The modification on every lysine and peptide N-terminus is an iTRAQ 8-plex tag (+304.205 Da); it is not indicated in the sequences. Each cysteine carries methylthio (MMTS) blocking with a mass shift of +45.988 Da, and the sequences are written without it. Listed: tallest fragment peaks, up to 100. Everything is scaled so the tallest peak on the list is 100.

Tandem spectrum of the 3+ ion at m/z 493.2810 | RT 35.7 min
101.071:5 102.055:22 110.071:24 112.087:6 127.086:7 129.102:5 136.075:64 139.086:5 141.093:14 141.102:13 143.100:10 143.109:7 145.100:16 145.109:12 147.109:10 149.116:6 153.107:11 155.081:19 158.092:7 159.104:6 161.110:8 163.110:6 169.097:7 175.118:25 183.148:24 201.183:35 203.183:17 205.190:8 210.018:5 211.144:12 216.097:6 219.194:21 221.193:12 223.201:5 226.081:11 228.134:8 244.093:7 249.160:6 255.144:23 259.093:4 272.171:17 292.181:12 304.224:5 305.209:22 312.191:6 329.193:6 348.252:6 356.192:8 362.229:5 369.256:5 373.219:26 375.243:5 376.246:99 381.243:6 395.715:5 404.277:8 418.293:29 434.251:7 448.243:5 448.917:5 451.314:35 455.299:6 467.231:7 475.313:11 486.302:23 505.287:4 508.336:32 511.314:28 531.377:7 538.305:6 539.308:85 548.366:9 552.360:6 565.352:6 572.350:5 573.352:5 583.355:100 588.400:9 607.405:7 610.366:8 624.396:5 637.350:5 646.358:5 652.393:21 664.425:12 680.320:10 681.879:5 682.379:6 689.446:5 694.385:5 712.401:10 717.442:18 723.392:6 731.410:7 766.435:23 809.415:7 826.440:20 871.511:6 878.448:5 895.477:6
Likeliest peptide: AYINEPITPR
Estimated confidence: 0.99
Modified residues: only the fixed ones; Chemical formula: C60[13C]7H108N17[15N]O19; Calculated mass: 1476.8243 Da; Error: -2.1 ppm; Observed mass: 1476.821 Da; Order taken from the database: none
What each peak is: {"y1 +R": 175.118, "y2 +P": 272.171, "y3 +T": 373.219, "y4 +I": 486.302, "y5 +P": 583.355, "y5++": 292.181, "y6 +E": 712.401, "y7 +N": 826.440, "b1 +A": 376.246, "b2 +Y": 539.308, "b3 +I": 652.393, "b4 +N": 766.435, "b5 +E": 895.477, "y1-NH3": 158.092, "y2-NH3": 255.144, "y3-NH3": 356.192, "y6-H2O": 694.385, "y7-NH3": 809.415, "b5-NH3": 878.448, "a1": 348.252, "a2": 511.314, "a3": 624.396, "int PI-CO": 183.148, "int PI": 211.144, "int NE-CO": 216.097, "int NE-H2O": 226.081, "int IN": 228.134, "int NE": 244.093, "int PIT": 312.191, "imm(E)": 102.055, "imm(R-NH3)": 112.087, "imm(Y)": 136.075, "whole tag": 305.209}

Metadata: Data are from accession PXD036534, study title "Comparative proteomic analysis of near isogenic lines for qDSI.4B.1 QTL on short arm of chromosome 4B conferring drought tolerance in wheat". The material is from Triticum aestivum. Sample conditions: strain: near-isogenic line pair qDSI.4B.1-8; material: flag leaf; time: 7 days after anthesis; fraction: 8. The digestion used trypsin. MS/MS acquired on Q Exactive HF.